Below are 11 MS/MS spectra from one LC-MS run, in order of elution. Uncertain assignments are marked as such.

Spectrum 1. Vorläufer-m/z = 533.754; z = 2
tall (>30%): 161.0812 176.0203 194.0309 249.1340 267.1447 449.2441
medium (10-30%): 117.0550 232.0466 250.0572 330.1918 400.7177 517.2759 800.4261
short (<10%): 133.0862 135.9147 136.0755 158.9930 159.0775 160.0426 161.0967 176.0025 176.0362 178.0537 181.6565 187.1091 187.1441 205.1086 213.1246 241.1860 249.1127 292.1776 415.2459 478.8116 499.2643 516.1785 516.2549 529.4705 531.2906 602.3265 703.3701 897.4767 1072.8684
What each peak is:
| m/z | ion |
|---|---|
| 703.37 | y7+ |
| 602.33 | y6+ |
| 531.29 | y5+ |
Proposed sequence: M[+15.9949]TNTADIGAR with an M+1 precursor
Estimated probability: 0.55
Runners-up: none

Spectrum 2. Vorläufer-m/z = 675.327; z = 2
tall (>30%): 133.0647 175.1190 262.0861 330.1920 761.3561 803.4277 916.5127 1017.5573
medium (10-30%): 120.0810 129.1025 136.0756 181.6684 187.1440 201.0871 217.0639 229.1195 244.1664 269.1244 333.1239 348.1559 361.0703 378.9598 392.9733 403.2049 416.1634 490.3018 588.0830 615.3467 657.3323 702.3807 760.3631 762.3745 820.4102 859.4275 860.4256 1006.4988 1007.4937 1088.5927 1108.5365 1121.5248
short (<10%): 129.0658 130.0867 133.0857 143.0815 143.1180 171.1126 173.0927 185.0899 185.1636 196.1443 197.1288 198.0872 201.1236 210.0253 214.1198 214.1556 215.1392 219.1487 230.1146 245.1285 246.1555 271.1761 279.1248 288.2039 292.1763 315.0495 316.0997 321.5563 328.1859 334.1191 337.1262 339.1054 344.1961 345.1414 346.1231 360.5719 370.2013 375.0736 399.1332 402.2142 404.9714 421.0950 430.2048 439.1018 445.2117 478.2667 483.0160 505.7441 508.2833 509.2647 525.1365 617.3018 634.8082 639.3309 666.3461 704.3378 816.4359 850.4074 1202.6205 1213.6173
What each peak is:
| m/z | ion |
|---|---|
| 761.36 | y8+ |
| 175.12 | y1+ |
| 1007.49 | y10+ |
| 860.43 | y9+ |
| 403.20 | y4+ |
| 120.08 | imm(F) |
| 143.08 | b2+ |
| 617.30 | y6+ |
| 704.34 | y7+ |
| 214.12 | b3+ |
Proposed sequence: AAAEFVGSVN[+0.9840]GGNR
Estimated probability: 0.85
Runners-up: none

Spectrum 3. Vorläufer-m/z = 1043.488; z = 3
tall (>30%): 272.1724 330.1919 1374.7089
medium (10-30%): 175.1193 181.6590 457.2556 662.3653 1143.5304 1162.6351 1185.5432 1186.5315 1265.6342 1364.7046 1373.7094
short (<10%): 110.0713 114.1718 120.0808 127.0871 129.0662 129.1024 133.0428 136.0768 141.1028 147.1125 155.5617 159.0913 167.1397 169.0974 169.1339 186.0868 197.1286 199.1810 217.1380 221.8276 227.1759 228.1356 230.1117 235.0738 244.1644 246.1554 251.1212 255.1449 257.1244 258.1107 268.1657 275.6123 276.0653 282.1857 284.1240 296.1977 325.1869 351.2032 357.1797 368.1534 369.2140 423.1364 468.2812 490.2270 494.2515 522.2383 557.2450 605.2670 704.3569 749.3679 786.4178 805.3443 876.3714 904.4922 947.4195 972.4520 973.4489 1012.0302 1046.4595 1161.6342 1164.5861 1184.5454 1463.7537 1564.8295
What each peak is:
| m/z | ion |
|---|---|
| 1143.53 | y11+ |
| 175.12 | y1+ |
| 805.34 | y7+ |
| 876.37 | y8+ |
| 159.09 | imm(W) |
| 947.42 | y9+ |
| 490.23 | y4+ |
| 1046.46 | y10+ |
| 133.04 | imm(C(cam)) |
| 246.16 | y2+ |
| 217.14 | a2+ |
Proposed sequence: LMPAVTVVQPADQAC[+57.0215]TDWPVAAAEDDEAR with an M+2 precursor
Estimated probability: 0.70
Runners-up: LMPAVTVVQ[+0.9840]PADQAC[+57.0215]TDWPVAAAEDDEAR with an M+1 precursor (0.10); LMPAVTVVQPADQ[+0.9840]AC[+57.0215]TDWPVAAAEDDEAR with an M+1 precursor (0.05)
Either deamidation, or the instrument picked a heavier isotope.

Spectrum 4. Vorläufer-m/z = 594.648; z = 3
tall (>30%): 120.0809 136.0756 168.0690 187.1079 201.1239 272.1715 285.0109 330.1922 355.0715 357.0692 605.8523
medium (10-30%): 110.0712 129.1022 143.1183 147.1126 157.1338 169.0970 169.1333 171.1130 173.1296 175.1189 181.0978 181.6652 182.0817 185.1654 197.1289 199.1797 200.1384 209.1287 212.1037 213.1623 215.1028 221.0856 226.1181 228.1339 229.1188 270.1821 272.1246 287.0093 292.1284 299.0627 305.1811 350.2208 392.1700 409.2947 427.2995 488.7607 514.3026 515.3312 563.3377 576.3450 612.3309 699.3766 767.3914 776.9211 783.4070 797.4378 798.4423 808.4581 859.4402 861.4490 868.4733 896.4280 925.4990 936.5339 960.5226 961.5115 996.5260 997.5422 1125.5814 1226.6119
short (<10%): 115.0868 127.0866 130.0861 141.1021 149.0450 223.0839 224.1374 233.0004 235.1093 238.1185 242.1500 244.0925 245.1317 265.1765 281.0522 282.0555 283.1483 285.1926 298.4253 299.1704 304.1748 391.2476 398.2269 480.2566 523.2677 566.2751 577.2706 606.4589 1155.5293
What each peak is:
| m/z | ion |
|---|---|
| 187.11 | a2+ |
| 136.08 | imm(Y) |
| 120.08 | imm(F) |
| 129.10 | y1-H2O+ |
| 996.53 | y9+ |
| 272.12 | b3+ |
| 1226.61 | y11+ |
| 925.50 | y8+ |
| 798.44 | y6+ iso1 |
| 797.44 | y6+ |
| 1125.58 | y10+ |
| 767.39 | b8-H2O+ |
| 868.47 | y7+ |
| 215.10 | b2+ |
| 563.34 | y4+ |
| 147.11 | y1+ |
| 270.18 | int VGI |
| 130.09 | y1-NH3+ |
| 242.15 | int GIA |
Proposed sequence: DVGIAVTEAGASFPYRK with an M+1 precursor
Estimated probability: 0.98
Runners-up: none

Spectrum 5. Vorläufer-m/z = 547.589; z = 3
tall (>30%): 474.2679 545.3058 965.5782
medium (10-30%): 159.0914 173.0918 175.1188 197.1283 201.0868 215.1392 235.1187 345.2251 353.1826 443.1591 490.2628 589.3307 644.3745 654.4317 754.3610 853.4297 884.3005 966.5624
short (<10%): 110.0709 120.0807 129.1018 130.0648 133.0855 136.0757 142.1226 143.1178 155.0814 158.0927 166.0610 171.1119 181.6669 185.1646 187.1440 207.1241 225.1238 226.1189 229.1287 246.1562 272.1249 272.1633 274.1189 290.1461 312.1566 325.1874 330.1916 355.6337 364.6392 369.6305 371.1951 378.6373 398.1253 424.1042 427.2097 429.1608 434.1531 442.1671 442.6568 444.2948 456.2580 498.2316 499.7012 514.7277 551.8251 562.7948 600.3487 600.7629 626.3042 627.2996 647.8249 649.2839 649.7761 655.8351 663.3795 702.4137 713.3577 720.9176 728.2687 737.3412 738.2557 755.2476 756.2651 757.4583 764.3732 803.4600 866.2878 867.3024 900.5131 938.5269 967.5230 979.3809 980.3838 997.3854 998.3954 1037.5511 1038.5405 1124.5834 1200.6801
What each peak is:
| m/z | ion |
|---|---|
| 545.31 | y5+ |
| 474.27 | y4+ |
| 345.23 | y3+ |
| 644.37 | y6+ |
| 175.12 | y1+ |
| 884.30 | b7+ |
| 757.46 | y7+ |
| 136.08 | imm(Y) |
| 246.16 | y2+ |
| 456.26 | y4-H2O+ |
| 229.13 | y2-NH3+ |
| 979.38 | b8-H2O+ |
| 997.39 | b8+ |
| 371.20 | int AEVA |
| 158.09 | y1-NH3+ |
| 424.10 | b3+ |
| 866.29 | b7-H2O+ |
Proposed sequence: ELQAPYELVAEVAR with an iron(III) ion in place of three protons (+52.911 Da) (unlocalised)
Estimated probability: 0.90
Runners-up: none

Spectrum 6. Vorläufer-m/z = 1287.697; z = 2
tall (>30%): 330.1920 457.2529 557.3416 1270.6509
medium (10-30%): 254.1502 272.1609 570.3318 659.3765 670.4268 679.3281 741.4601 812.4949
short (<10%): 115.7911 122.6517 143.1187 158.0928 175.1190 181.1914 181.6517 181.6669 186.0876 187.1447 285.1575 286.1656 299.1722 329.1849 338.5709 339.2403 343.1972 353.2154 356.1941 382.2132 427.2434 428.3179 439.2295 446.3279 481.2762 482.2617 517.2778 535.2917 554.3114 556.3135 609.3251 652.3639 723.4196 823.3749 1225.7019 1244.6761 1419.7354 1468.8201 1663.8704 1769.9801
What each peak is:
| m/z | ion |
|---|---|
| 557.34 | y5+ |
| 812.49 | y8+ |
| 254.15 | b3-H2O+ |
| 570.33 | b6+ |
| 272.16 | b3+ |
| 741.46 | y7+ |
| 670.43 | y6+ |
| 175.12 | y1+ |
| 285.16 | int NAV |
| 482.26 | b5-NH3+ |
| 481.28 | b5-H2O+ |
| 356.19 | int NAVA |
| 299.17 | int INA |
| 143.12 | a2+ |
| 652.36 | b7-NH3+ |
| 329.18 | int TIN |
| 158.09 | y1-NH3+ |
Proposed sequence: GITINAVAPGFIETQM[+15.9949]TAAIPLATR with an M+2 precursor
Estimated probability: 0.85
Runners-up: none

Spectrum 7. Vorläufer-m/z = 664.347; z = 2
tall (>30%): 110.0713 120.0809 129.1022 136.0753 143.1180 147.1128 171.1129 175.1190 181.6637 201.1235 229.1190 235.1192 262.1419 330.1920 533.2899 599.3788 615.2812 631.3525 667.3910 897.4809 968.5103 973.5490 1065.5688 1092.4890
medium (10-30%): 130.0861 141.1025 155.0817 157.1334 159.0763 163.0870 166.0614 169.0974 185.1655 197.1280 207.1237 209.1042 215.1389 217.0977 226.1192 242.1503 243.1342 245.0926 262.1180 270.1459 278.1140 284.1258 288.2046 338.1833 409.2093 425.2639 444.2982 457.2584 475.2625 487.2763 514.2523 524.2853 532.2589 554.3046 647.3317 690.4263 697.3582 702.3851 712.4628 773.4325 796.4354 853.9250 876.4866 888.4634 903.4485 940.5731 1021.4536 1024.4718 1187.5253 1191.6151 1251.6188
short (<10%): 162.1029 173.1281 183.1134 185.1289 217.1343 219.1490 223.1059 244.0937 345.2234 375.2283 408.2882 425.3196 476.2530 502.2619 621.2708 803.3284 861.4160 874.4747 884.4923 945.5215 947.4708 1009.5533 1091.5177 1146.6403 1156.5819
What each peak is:
| m/z | ion |
|---|---|
| 1065.57 | y9+ |
| 120.08 | imm(F) |
| 533.29 | y9++ |
| 897.48 | y7+ |
| 175.12 | y1+ |
| 110.07 | imm(H) |
| 667.39 | y5+ |
| 968.51 | y8+ |
| 262.12 | b2+ |
| 796.44 | y6+ |
| 554.30 | y4+ |
| 425.26 | y3+ |
| 245.09 | b2-NH3+ |
| 524.29 | y9-H2O++ |
| 270.15 | int PAT |
| 288.20 | y2+ |
| 476.25 | y8-NH3++ |
Proposed sequence: FNPATEIEHLR with an M+1 precursor
Estimated probability: 0.99
Runners-up: none

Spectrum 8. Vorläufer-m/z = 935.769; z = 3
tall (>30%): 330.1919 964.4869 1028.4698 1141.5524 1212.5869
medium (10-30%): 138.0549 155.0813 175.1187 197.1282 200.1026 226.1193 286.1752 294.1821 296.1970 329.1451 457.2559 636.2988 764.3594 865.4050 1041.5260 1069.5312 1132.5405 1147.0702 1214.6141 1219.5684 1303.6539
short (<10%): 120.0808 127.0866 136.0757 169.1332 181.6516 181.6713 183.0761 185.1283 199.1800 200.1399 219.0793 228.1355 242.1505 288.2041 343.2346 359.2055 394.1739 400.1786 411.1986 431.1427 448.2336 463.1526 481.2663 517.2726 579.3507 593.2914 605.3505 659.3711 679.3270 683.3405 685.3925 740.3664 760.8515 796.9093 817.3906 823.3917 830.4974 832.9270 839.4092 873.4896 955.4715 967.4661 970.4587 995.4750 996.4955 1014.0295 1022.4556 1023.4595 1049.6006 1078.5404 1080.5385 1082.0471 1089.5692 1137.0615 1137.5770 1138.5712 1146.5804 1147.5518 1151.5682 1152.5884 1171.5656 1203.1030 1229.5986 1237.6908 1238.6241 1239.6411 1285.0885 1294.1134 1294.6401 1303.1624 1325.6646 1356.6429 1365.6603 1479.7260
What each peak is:
| m/z | ion |
|---|---|
| 964.49 | y17++ |
| 1069.53 | y19-H2O++ |
| 155.08 | b2-CH4SO+ |
| 1219.57 | y11+ |
| 175.12 | y1+ |
| 1132.54 | y10+ |
| 219.08 | b2+ |
| 1356.64 | y12+ |
| 136.08 | imm(Y) |
| 995.48 | y9+ |
| 359.21 | y3+ |
| 823.39 | y7+ |
| 1171.57 | y21++ |
| 463.15 | b4+ |
| 955.47 | y17-H2O++ |
| 1078.54 | y19++ |
| 1285.09 | y23-NH3++ |
| 1014.03 | y18++ |
Proposed sequence: AM[+15.9949]EDADEVPVVIYHSHTATEAYPSR with an M+1 precursor
Estimated probability: 0.99
Runners-up: none

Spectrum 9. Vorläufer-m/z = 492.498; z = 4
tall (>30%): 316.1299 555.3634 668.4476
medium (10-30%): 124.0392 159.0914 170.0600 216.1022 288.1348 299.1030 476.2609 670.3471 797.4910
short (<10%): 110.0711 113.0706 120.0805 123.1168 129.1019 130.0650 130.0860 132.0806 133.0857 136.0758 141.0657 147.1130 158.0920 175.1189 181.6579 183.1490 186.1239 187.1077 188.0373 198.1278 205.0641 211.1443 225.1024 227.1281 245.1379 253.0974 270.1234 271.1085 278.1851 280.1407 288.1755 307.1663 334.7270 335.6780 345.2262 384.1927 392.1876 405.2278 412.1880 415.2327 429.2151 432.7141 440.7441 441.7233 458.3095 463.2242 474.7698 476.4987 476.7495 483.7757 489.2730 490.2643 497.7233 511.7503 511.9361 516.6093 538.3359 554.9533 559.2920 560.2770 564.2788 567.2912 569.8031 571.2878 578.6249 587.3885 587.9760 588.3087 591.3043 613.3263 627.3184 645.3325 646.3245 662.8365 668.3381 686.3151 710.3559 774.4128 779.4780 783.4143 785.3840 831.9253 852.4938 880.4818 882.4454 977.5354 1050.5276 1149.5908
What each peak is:
| m/z | ion |
|---|---|
| 476.26 | y4+ |
| 670.35 | y6+ |
| 489.27 | y9++ |
| 110.07 | imm(H) |
| 588.31 | y16+++ iso1 |
| 175.12 | y1+ |
| 307.17 | y5++ |
| 554.95 | y15+++ |
| 205.06 | b2+ |
| 587.98 | y16+++ |
| 831.93 | y15++ |
| 880.48 | y8+ |
| 405.23 | y3+ |
| 141.07 | b2-CH4SO+ |
| 774.41 | y14++ |
| 335.68 | y6++ |
| 613.33 | y5+ |
| 516.61 | y14+++ |
| 440.74 | y8++ |
| 977.54 | y9+ |
| 158.09 | y1-NH3+ |
Proposed sequence: GM[+15.9949]VDTSRPEPPIGHAMVR with an M+1 precursor
Estimated probability: 0.99
Runners-up: none

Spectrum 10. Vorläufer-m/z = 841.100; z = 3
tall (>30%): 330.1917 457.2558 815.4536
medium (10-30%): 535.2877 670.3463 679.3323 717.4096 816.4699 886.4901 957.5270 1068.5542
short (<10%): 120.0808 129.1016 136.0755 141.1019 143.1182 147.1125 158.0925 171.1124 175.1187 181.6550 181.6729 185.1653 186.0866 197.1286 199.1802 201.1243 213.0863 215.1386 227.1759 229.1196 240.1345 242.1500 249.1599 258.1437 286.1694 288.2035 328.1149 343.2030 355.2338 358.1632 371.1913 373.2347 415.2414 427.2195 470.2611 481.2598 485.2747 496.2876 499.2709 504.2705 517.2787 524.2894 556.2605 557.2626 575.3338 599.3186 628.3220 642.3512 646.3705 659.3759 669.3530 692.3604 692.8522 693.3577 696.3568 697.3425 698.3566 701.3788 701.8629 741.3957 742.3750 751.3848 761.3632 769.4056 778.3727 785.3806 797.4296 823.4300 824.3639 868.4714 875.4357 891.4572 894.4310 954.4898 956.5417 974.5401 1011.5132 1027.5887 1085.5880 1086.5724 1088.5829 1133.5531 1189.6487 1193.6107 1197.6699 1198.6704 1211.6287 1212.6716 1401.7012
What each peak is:
| m/z | ion |
|---|---|
| 957.53 | y10-NH3+ |
| 717.41 | y7+ |
| 816.47 | y8+ |
| 646.37 | y6+ |
| 175.12 | y1+ |
| 1088.58 | y11+ |
| 575.33 | y5+ |
| 956.54 | y10-H2O+ |
| 974.54 | y10+ |
| 120.08 | imm(F) |
| 693.36 | y14-NH3++ iso1 |
| 186.09 | b2+ |
| 1401.70 | y14+ |
| 778.37 | b8+ |
| 692.36 | y14-H2O++ |
| 288.20 | y2+ |
| 1189.65 | y12+ |
| 891.46 | b9+ |
| 158.09 | a2+ |
| 692.85 | y14-NH3++ |
Proposed sequence: NASTGSFILIDPDTNGTVAAGMVLR with an M+1 precursor
Estimated probability: 0.99
Runners-up: none

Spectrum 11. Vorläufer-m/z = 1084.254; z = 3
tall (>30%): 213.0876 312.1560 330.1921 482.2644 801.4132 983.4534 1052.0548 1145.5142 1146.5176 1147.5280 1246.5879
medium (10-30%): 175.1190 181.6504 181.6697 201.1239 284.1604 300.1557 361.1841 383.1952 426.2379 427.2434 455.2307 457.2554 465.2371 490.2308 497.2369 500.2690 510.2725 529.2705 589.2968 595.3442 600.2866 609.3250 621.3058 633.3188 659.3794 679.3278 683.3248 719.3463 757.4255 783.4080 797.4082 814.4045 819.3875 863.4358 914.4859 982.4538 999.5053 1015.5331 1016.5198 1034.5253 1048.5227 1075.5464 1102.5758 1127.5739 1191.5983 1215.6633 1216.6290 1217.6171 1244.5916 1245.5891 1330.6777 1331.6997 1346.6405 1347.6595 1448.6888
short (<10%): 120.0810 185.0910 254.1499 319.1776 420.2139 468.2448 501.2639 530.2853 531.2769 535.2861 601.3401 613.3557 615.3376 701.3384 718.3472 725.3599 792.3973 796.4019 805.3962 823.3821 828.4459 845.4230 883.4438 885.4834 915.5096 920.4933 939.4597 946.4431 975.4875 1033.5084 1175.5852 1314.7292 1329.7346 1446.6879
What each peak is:
| m/z | ion |
|---|---|
| 801.41 | y9+ |
| 482.26 | b5-H2O+ |
| 1102.58 | y12+ |
| 1215.66 | y13+ |
| 500.27 | b5+ |
| 1015.53 | y11+ |
| 300.16 | b3+ |
| 595.34 | b6-H2O+ |
| 914.49 | y10+ |
| 783.41 | y9-H2O+ |
| 633.32 | y7+ |
| 1314.73 | y14+ |
| 501.26 | y5-H2O+ |
| 420.21 | y4+ |
| 613.36 | b6+ |
| 828.45 | y18++ |
| 939.46 | b9-H2O+ |
Proposed sequence: ALDISIPC[+57.0215]SAIATLPANGGLVLSTLPAGGVDTGK with an M+1 precursor
Estimated probability: 0.90
Runners-up: none

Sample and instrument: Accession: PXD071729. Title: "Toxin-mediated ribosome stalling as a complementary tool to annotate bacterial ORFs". The sample analysed here came from Mycobacterium tuberculosis H37Rv. Cultures induced with anhydrotetracycline 36 h, labelled with azidohomoalanine 12 h; newly synthesized proteins captured on alkyne click-chemistry resin, on-column trypsin digestion; label-free LC-MS/MS on Orbitrap Eclipse. Proteins were subjected to digestion with trypsin. Source instrument: Orbitrap Eclipse.